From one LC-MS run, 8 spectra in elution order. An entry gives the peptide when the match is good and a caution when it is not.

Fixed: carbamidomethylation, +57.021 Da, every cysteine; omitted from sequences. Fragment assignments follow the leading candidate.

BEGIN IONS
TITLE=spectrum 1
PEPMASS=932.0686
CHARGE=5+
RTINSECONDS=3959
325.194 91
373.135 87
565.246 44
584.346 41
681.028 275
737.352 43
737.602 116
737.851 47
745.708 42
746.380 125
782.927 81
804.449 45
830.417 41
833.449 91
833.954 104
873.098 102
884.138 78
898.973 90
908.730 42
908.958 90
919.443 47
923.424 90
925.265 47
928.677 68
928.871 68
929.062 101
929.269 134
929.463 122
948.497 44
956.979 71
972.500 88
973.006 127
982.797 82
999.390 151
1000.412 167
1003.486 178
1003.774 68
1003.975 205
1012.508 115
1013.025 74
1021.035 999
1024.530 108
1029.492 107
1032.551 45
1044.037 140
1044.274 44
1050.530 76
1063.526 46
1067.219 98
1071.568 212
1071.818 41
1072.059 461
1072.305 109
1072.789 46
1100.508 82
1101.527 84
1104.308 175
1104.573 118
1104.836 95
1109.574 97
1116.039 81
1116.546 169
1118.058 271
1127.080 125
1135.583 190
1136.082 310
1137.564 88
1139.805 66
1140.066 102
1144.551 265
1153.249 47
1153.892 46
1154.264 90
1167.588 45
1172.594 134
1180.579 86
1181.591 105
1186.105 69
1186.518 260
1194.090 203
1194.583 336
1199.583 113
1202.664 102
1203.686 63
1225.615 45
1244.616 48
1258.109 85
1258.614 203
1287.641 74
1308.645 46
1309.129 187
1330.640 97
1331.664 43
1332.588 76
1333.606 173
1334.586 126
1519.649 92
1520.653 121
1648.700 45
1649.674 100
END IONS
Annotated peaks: y12++ at 782.927, y13++ at 833.449, y14++ at 898.973, y15++ at 972.500, y16++ at 1021.035, y16+++ at 681.028, y17++ at 1071.568, y18++ at 1135.583, y27+++ at 1109.574, y28+++ at 1153.249, b3 at 373.135, b8 at 1029.492, b10 at 1199.583, b11 at 1330.640, b16++ at 1003.486, b18++ at 1116.039, b19++ at 1144.551, b20++ at 1194.090, b21++ at 1258.109, b22++ at 1308.645, y16-NH3++ at 1012.508, y18-NH3++ at 1127.080, b10-H2O at 1181.591, precursor-NH3^5 at 928.677, y13++ isotope at 833.954, precursor-NH3^5 isotope at 928.871, y15++ isotope at 973.006, b18++ isotope at 1116.546, y18++ isotope at 1136.082, b20++ isotope at 1194.583, b21++ isotope at 1258.614
Sequence: DEQLCRLNLGMQEYRVPQGVQTPFMTHQEHSIRRNFLK
Confidence: probable
Elemental formula: C201H319N63O59S3

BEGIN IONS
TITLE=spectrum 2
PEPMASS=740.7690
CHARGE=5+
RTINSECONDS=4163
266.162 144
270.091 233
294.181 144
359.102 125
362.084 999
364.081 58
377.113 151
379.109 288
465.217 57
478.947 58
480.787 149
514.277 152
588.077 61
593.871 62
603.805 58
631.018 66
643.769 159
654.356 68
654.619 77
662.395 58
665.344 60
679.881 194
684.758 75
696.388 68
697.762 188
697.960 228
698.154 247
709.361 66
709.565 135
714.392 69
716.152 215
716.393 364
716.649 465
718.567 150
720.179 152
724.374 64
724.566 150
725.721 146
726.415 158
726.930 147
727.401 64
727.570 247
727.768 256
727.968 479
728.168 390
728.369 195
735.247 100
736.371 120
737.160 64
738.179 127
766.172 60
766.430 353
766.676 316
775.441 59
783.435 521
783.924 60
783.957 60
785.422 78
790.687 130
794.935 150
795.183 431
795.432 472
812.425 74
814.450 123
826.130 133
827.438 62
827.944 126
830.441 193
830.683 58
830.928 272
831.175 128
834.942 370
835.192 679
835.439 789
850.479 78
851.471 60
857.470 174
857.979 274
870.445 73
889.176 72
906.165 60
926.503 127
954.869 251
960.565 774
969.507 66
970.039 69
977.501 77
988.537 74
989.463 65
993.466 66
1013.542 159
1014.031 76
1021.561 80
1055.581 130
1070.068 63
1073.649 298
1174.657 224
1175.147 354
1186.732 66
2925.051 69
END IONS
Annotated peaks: y2 at 294.181, y8 at 960.565, y8++ at 480.787, y9 at 1073.649, y10 at 1186.732, y10++ at 593.871, y11++ at 662.395, y12++ at 726.930, y14++ at 857.979, y15++ at 926.503, y17++ at 1013.542, y18++ at 1070.068, y20++ at 1175.147, y24+++ at 954.869, y26+++ at 1021.561, b17++ at 993.466, y13-H2O++ at 775.441, precursor-H2O^5 at 737.160
Sequence: CAMCDTVFTHKPLLSSHFDQ(deam)HLLPQRVSVFK
Confidence: probable
Elemental formula: C165H255N45O46S3

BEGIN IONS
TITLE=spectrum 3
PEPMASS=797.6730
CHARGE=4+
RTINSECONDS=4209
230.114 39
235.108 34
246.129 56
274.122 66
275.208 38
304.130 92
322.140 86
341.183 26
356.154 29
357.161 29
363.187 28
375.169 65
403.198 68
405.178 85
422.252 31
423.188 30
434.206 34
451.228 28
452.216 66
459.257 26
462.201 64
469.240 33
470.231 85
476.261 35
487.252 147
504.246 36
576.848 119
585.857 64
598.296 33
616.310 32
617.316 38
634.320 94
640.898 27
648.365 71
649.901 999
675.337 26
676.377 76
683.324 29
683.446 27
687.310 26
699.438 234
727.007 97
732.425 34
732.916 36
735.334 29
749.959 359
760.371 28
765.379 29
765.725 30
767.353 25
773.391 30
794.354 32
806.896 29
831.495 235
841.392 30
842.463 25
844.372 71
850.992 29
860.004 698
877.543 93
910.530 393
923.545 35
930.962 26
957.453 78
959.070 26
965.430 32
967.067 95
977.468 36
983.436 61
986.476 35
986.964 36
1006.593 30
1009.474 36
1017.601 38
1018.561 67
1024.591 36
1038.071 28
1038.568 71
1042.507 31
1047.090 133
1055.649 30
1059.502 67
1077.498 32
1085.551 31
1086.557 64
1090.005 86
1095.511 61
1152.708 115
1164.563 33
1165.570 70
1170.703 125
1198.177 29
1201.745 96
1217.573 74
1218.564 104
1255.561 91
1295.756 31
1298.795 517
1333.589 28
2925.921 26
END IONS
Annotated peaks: y2 at 275.208, y6 at 683.446, y8 at 877.543, y11 at 1201.745, y12 at 1298.795, y12++ at 649.901, y13++ at 699.438, y14++ at 749.959, y15++ at 831.495, y16++ at 860.004, y17++ at 910.530, y18++ at 967.067, y19++ at 1047.090, b5 at 487.252, b6 at 634.320, b7 at 794.354, b10 at 1095.511, b11 at 1255.561, y12-H2O++ at 640.898, y16-H2O++ at 850.992, y19-H2O++ at 1038.071, y19-NH3++ at 1038.568, b4-H2O at 356.154, b5-H2O at 469.240, b5-NH3 at 470.231, b6-H2O at 616.310, b10-H2O at 1077.498, a5 at 459.257, int(TQ) at 230.114, int(LC-CO) at 246.129, int(LC) at 274.122, int(TGY-H2O) at 304.130, int(TGY) at 322.140, int(TLC-H2O) at 357.161, int(TLC) at 375.169, int(PPAR) at 422.252, int(TGYT) at 423.188, int(CSTL) at 462.201
Sequence: GSTQLFCSTLCLTGYTVPPARPPPPLTKK
Confidence: secure
Elemental formula: C143H231N37O41S2

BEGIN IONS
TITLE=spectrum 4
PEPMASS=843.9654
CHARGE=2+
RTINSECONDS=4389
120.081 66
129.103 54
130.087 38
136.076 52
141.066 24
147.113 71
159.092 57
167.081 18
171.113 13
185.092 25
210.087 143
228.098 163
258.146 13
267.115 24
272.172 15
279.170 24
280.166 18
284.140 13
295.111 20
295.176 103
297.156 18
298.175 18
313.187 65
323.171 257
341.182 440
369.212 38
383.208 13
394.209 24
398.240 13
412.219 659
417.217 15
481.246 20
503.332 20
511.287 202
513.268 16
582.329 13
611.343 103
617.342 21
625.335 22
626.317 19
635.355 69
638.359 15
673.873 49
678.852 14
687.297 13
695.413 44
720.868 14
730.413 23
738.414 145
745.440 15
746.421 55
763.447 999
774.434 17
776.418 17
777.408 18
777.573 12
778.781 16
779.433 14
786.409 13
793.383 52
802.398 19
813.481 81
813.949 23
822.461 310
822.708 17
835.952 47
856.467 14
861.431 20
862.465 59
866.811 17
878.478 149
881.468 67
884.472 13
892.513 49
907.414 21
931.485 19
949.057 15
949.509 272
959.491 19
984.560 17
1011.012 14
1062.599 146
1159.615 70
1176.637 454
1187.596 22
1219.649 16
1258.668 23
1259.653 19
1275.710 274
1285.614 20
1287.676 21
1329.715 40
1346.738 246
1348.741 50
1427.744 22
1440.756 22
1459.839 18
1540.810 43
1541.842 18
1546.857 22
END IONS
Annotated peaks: y1 at 147.113, y4 at 503.332, y6 at 763.447, y7 at 878.478, y8 at 949.509, y9 at 1062.599, y10 at 1176.637, y11 at 1275.710, y11++ at 638.359, y12 at 1346.738, y12++ at 673.873, y13 at 1459.839, y13++ at 730.413, y14 at 1546.857, b1 at 141.066, b2 at 228.098, b3 at 341.182, b4 at 412.219, b5 at 511.287, b6 at 625.335, b7 at 738.414, b13 at 1427.744, b14 at 1540.810, y1-H2O at 129.103, y1-NH3 at 130.087, y6-H2O at 745.440, y6-NH3 at 746.421, y10-NH3 at 1159.615, y11-NH3 at 1258.668, y12-NH3 at 1329.715, b2-H2O at 210.087, b3-H2O at 323.171, b4-H2O at 394.209, a3 at 313.187, int(AV) at 171.113, int(LAVN) at 398.240, int(PYRSL) at 617.342, immonium Y at 136.076
Sequence: (carb)-PSLAVNLADPYRSLK
Confidence: secure
Elemental formula: C75H123N21O23

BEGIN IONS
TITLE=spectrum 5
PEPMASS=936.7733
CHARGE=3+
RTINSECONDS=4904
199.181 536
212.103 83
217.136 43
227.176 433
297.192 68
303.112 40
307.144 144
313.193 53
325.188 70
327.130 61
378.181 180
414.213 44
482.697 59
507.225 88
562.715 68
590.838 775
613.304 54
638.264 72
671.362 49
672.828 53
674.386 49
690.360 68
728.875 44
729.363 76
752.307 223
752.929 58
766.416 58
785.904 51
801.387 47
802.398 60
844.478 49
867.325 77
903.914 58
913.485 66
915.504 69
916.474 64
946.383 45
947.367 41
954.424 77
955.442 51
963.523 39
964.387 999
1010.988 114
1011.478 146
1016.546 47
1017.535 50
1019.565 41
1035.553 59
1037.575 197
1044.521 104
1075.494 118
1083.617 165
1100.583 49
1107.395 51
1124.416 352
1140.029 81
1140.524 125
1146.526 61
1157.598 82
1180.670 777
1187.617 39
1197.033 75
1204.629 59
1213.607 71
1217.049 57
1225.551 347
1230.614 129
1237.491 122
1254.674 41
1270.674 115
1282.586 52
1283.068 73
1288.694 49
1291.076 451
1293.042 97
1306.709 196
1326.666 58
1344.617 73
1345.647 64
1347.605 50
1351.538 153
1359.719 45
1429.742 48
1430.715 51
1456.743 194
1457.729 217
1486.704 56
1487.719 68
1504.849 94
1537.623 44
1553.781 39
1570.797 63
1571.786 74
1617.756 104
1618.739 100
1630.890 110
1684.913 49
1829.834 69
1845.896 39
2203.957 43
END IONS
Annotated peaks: y2 at 307.144, y3 at 378.181, y4 at 507.225, y5 at 638.264, y6 at 752.307, y7 at 867.325, y8 at 964.387, y8++ at 482.697, y9 at 1124.416, y9++ at 562.715, y10 at 1237.491, y11 at 1351.538, y12 at 1537.623, y14++ at 903.914, y15++ at 954.424, y16++ at 1010.988, y17++ at 1075.494, y18++ at 1140.029, y19++ at 1197.033, y20++ at 1225.551, y21++ at 1291.076, y22++ at 1347.605, b2 at 227.176, b10 at 1157.598, b11 at 1270.674, b12 at 1456.743, b12++ at 728.875, b13 at 1570.797, b13++ at 785.904, y8-H2O at 946.383, y8-NH3 at 947.367, y9-NH3 at 1107.395, y20-NH3++ at 1217.049, b13-NH3 at 1553.781, a2 at 199.181, int(MGN) at 303.112, int(PDN) at 327.130, int(LWN) at 414.213, y18++ isotope at 1140.524
Sequence: ILMGNEELTRLWNLCPDNMEACK at M+1
Confidence: probable
Elemental formula: C118H191N33O38S4

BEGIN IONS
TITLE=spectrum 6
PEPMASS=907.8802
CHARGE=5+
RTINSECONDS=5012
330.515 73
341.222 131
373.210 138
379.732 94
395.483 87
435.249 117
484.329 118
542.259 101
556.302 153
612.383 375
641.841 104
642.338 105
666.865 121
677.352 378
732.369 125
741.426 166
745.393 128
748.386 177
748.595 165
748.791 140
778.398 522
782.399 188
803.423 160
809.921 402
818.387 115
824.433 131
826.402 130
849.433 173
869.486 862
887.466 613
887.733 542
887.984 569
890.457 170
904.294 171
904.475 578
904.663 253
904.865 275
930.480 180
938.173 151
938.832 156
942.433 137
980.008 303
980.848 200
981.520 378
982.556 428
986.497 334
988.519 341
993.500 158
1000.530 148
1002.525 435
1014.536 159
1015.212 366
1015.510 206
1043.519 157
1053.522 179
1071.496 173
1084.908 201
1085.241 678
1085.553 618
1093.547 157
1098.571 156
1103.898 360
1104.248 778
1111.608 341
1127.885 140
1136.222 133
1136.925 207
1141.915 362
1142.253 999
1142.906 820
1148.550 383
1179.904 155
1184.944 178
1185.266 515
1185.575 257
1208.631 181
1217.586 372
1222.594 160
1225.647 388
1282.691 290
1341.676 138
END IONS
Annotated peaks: y6 at 677.352, y7 at 778.398, y8 at 849.433, y17++ at 930.480, y25+++ at 938.173, y26+++ at 980.848, y27+++ at 1014.536, y29+++ at 1084.908, y30+++ at 1103.898, y31+++ at 1141.915, y32+++ at 1184.944, b4 at 484.329, b5 at 612.383, b6 at 741.426, b7 at 869.486, b7++ at 435.249, b8 at 982.556, b9 at 1111.608, b9++ at 556.302, b10 at 1225.647, b11 at 1282.691, b11++ at 641.841, y19-NH3++ at 1043.519, y24-NH3++ at 1341.676, b10-NH3 at 1208.631, b11++ isotope at 642.338, y29+++ isotope at 1085.241, y31+++ isotope at 1142.253
Sequence: IRTLQEQLENGPNTQLARLQQENSILRDALNQATSQVESK at M+1
Confidence: probable
Elemental formula: C189H321N61O68

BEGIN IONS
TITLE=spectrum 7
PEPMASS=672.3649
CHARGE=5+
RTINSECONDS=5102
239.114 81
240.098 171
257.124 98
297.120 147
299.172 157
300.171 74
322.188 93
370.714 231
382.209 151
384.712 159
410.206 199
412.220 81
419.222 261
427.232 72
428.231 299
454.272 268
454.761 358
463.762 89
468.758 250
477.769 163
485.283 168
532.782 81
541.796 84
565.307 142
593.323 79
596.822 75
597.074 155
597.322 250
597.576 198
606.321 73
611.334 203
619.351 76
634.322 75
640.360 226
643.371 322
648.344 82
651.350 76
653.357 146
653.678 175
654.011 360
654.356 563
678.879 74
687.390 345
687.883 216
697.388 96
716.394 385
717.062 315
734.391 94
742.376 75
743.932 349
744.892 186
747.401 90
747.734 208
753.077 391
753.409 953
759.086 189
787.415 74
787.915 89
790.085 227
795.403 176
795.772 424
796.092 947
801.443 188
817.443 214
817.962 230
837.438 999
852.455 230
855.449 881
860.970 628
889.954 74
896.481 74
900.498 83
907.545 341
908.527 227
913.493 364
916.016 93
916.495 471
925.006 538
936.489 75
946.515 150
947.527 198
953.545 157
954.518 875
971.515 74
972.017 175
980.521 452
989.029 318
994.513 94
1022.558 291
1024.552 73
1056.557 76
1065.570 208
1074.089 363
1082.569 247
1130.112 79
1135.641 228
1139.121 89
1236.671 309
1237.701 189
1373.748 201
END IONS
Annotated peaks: y7 at 907.545, y7++ at 454.272, y8 at 1022.558, y9 at 1135.641, y10 at 1236.671, y11 at 1373.748, y11++ at 687.390, y12++ at 743.932, y13++ at 817.443, y14++ at 860.970, y15++ at 925.006, y16++ at 989.029, y17+++ at 697.388, y18++ at 1074.089, y18+++ at 716.394, y19+++ at 759.086, b5 at 485.283, b7++ at 384.712, b8 at 855.449, b8++ at 428.231, b9 at 954.518, b9++ at 477.769, b10 at 1082.569, b10++ at 541.796, b12++ at 634.322, y11-NH3++ at 678.879, y14-NH3++ at 852.455, y15-NH3++ at 916.495, y16-NH3++ at 980.521, y18-NH3++ at 1065.570, b6-H2O at 653.357, b8-H2O at 837.438, b8-H2O++ at 419.222, b9-H2O at 936.489, b9-H2O++ at 468.758, b10-H2O++ at 532.782, b11-H2O++ at 596.822, int(HT) at 239.114, int(QQ) at 257.124, int(QGL) at 299.172, int(PSVQ) at 412.220, int(QQGL) at 427.232, b11-H2O++ isotope at 597.322, b6-H2O isotope at 654.356
Sequence: LGRASWPSVQQGLQQSFLHTLDSYRILQK at M+1
Confidence: probable
Elemental formula: C151H238N44O43

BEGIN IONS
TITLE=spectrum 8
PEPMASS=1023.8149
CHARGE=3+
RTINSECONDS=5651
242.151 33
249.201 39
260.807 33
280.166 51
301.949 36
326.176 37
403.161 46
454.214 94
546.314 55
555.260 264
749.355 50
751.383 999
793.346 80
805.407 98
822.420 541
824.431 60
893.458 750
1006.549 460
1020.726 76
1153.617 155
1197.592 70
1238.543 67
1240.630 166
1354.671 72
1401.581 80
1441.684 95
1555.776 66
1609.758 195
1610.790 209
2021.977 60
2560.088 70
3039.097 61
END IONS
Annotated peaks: y3 at 454.214, y4 at 555.260, y6 at 751.383, y7 at 822.420, y8 at 893.458, y9 at 1006.549, y10 at 1153.617, y11 at 1240.630, y12 at 1354.671, y14 at 1555.776, b3 at 242.151, b8 at 793.346, y7-NH3 at 805.407, int(NSNS) at 403.161
Sequence: AAVSMEGFSWGNYINSNSFIAAPVTCFK at M+1
Confidence: uncertain
Alternatives: AAVSMEGFSWGN(deam)YINSNSFIAAPVTCFK [uncertain]

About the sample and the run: This one is from Homo sapiens. Sample conditions: strain: U2OS; treatment: hydroxyurea; time: 24 h; extract: His10-SUMO-2 conjugate purification (denaturing). Proteins were subjected to digestion with trypsin. The peptide ions were fragmented by HCD.